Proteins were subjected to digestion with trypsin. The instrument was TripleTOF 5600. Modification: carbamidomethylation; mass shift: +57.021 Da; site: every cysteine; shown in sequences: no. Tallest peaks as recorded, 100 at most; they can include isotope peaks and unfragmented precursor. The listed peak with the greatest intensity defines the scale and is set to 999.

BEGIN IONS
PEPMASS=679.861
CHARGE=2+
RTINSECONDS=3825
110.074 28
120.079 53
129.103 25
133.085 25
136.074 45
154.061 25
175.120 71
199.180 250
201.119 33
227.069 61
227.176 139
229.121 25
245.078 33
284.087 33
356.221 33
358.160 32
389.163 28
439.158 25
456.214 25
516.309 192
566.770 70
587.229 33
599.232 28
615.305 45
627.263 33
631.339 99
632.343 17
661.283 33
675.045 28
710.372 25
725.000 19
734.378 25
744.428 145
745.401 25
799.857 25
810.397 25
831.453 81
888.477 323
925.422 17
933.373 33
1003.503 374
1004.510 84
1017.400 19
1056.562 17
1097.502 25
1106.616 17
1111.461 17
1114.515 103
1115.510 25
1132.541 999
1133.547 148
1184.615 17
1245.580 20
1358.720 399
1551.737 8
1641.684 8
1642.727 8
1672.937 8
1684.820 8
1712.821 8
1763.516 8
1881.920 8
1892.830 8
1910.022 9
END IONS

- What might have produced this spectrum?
  LIEDGSLDELVR [very strong, 99%]

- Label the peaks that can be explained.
  y1 175.120, y4 516.309, y5 631.339, y6 744.428, y7 831.453, y8 888.477, y9 1003.503, y10 1132.541, y10^2 566.770, b2 227.176, b3 356.221, b6 615.305, b11 1184.615, y10-H2O 1114.515, b7-H2O 710.372, a2 199.180, p 1358.720, int ED 245.078, int IED 358.160, y5+i 632.343, y9+i 1004.510, y10-H2O+i 1115.510, y10+i 1133.547

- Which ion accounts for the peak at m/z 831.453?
  The ion y7 accounts for m/z 831.453: the last 7 residues (SLDELVR), charge 1+.

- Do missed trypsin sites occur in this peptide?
  None were missed.

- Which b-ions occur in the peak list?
  b2, b3, b6 and b11.